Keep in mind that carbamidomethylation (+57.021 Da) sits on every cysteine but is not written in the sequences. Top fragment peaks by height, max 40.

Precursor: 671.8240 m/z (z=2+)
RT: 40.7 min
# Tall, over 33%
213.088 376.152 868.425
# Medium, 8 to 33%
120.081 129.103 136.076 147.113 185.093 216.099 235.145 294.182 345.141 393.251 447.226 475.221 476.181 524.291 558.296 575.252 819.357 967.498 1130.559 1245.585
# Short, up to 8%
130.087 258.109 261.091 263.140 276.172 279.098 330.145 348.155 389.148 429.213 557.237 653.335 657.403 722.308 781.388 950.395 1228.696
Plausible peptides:
1. PDYVSQEMVFK | almost certain, 99%
Formula: C61H91N13O19S | Calculated monoisotopic mass: 1341.6275 Da | Mass error: +4.4 ppm | Cleavages seen: 10 of 10 | Protein: Kinesin-like protein KIF16B (KIF16B, Q96L93) | Residues: 70-80 | Organism: Homo sapiens | Order taken from the database: none
Ions assigned:
mz,ion
213.09,b2
376.15,b3
868.43,y7
185.09,a2
294.18,y2
967.50,y8
1130.56,y9
1245.59,y10
136.08,Y immonium
524.29,y4
345.14,internal SQE
129.10,y1-H2O
147.11,y1
476.18,internal SQEM
447.23,a4
393.25,y3
216.10,internal SQ
819.36,b7
120.08,F immonium
235.15,internal YV-CO
475.22,b4
781.39,y6
653.34,y5
130.09,y1-NH3
263.14,internal YV
389.15,internal QEM
279.10,internal DY
276.17,y2-H2O
950.40,b8
258.11,internal QE
261.09,internal EM
348.16,a3

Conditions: Biological source: Homo sapiens. Fragmentation was carried out by HCD.